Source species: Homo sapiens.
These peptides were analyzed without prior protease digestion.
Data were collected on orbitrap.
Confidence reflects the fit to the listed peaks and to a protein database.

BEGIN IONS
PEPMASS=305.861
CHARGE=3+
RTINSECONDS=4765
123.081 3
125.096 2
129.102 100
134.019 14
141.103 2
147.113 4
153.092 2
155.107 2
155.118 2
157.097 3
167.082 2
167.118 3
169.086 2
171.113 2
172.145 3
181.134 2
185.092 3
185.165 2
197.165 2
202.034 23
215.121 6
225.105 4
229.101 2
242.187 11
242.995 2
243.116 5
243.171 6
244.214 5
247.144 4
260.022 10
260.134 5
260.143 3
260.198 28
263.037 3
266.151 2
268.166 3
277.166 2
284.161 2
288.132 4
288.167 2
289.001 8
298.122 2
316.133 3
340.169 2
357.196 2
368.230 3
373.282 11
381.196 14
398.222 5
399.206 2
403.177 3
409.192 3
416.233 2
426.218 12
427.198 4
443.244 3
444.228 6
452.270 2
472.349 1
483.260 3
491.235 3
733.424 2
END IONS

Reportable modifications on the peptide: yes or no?
None to report.

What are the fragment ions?
260.198 = y2 | 373.282 = y3 | 472.349 = y4 | 260.143 = b2 | 357.196 = b3 | 444.228 = b4 | 242.187 = y2-H2O | 243.171 = y2-NH3 | 243.116 = b2-NH3 | 340.169 = b3-NH3 | 426.218 = b4-H2O | 427.198 = b4-NH3 | 416.233 = a4 | 266.151 = internal PSV-H2O | 284.161 = internal PSV | 298.122 = internal MPS-H2O | 316.133 = internal MPS

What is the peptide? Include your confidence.
KMPSVIKI
Assignment confidence: almost certain

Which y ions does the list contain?
y2, y3 and y4.

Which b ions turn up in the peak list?
b2, b3 and b4.

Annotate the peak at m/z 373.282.
The peak at m/z 373.282 belongs to y3, i.e. the last 3 residues (IKI), charge 1+.